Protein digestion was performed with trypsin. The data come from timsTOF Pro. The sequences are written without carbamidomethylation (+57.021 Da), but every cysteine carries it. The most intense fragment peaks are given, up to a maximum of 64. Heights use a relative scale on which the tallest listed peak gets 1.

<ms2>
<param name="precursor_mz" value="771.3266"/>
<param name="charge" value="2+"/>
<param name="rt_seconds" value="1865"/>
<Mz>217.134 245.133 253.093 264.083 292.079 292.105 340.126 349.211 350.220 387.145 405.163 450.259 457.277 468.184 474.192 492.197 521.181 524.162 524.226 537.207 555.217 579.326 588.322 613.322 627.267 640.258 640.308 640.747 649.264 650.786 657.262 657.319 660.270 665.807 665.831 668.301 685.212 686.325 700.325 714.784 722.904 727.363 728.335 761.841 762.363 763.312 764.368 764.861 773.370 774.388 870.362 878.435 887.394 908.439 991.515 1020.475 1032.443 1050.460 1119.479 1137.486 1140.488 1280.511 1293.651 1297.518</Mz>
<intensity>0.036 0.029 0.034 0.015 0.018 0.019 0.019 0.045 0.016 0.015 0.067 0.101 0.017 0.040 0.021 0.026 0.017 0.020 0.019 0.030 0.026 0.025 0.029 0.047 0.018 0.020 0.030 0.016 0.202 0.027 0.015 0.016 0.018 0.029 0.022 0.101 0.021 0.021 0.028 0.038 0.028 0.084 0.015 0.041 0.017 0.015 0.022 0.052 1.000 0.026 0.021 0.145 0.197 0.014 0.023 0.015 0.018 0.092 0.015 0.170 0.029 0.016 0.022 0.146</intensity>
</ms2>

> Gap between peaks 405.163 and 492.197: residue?
The match is serine (S): gap 87.034, residue mass 87.032.

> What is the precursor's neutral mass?
1540.639 Da, calculated as (m/z − 1.00728) × 2.

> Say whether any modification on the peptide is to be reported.
Modifications to report: none.

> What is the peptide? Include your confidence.
LMCSYCNYTTTK
Chance of being right: 99%

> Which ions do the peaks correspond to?
a2: 217.134
b2: 245.133
y3: 349.211
b3: 405.163
y4: 450.259
b4: 492.197
y5: 613.322
y10-18^2+: 640.258
y10-17^2+: 640.747
y10^2+: 649.264
y11^2+: 714.784
y6: 727.363
y7-17: 870.362
y7: 887.394
y8-18: 1032.443
y8: 1050.460
y9-18: 1119.479
y9: 1137.486
y10: 1297.518

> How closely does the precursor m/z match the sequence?
A theoretical m/z of 771.3253 puts the error at +1.7 ppm.